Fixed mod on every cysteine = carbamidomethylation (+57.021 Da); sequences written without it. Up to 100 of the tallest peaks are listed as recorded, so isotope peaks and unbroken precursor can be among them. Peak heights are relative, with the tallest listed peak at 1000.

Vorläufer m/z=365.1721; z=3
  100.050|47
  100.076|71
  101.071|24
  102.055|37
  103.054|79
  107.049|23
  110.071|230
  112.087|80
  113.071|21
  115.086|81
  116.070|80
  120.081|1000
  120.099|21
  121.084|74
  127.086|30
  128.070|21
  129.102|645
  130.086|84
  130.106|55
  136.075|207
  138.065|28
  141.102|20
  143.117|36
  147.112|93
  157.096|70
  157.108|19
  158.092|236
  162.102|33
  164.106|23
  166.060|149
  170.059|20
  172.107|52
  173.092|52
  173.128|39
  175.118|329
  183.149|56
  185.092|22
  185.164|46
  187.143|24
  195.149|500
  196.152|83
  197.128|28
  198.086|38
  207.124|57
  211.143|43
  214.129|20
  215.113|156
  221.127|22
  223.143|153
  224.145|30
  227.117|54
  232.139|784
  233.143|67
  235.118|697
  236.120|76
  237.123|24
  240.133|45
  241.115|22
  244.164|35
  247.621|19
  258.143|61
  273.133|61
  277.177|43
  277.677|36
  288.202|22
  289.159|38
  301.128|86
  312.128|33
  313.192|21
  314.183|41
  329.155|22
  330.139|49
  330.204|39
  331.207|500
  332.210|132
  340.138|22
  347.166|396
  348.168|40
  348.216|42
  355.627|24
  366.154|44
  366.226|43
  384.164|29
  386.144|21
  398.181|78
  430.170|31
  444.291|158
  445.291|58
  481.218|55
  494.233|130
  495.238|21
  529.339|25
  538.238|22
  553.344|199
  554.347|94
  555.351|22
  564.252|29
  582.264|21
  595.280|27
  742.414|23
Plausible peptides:
* PHYTTFDGR, probability 0.99
Formula: C49H68N14O15
Explained intensity: 51%
Backbone bonds with an ion: 7 of 8
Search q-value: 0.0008
Source protein: IgGFc-binding protein (FCGBP, Q9Y6R7)
Observed mass: 1092.494 Da
Residues the ladder does not order: P1-H2
Fragment ions: 110.071 Imm-H | 112.087 Imm-R-17 | 120.081 Imm-F | 121.084 Imm-F+i | 136.075 Imm-Y | 157.108 y1-18 | 158.092 y1-17 | 175.118 y1 | 207.124 a2 | 214.129 y2-18 | 215.113 y2-17 | 232.139 y2 | 233.143 y2+i | 235.118 b2 | 236.120 b2+i | 237.123 b2+2i | 241.115 b4-18(2+) | 247.621 y4(2+) | 273.133 int(HY-28) | 301.128 int(HY) | 329.155 y3-18 | 330.139 y3-17 | 347.166 y3 | 348.168 y3+i | 398.181 b3 | 481.218 b4-18 | 494.233 y4 | 495.238 y4+i | 582.264 b5-18 | 595.280 y5

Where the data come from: The study covers Mycobacterium tuberculosis and Homo sapiens. Sample details: extract: FASP tryptic digest. Proteins were subjected to digestion with trypsin. Spectra were recorded on Q Exactive using HCD fragmentation.